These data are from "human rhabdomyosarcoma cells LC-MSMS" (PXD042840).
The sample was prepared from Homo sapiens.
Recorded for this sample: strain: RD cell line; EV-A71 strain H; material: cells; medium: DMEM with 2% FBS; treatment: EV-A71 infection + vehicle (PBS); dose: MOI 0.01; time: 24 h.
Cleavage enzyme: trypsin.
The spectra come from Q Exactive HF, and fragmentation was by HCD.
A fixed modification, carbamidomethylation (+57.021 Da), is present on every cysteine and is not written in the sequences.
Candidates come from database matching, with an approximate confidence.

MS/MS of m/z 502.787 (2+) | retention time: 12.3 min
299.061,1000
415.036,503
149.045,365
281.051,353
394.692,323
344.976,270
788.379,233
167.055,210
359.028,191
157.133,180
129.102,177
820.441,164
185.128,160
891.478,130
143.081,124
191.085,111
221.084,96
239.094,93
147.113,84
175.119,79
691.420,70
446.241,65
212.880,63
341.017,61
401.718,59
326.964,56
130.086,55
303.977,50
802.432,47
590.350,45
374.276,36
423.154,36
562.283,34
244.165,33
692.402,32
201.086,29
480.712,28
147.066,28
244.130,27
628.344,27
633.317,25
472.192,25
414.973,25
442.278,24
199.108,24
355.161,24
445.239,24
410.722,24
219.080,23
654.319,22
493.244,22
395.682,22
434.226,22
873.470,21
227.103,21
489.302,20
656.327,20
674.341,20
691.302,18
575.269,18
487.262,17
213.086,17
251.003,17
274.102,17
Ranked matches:
1. LAETTDKVK (prob. 99%)
Modifications: none
Explained intensity: 20%
Backbone bonds with an ion: 6 of 8
Protein match: Tyrosine-protein phosphatase non-receptor type 11 (PTPN11, Q06124)
Residues: 236-244
Taxon: Homo sapiens
Precursor neutral mass: 1003.559 Da
Labelled peaks:
* 129.102 = y1-H2O
* 130.086 = y1-NH3
* 147.113 = y1
* 157.133 = a2
* 185.128 = b2
* 374.276 = y3
* 401.718 = y7-H2O^2+
* 410.722 = y7^2+
* 446.241 = y8^2+
* 489.302 = y4
* 590.350 = y5
* 802.432 = y7-H2O
* 820.441 = y7
* 873.470 = y8-H2O
* 891.478 = y8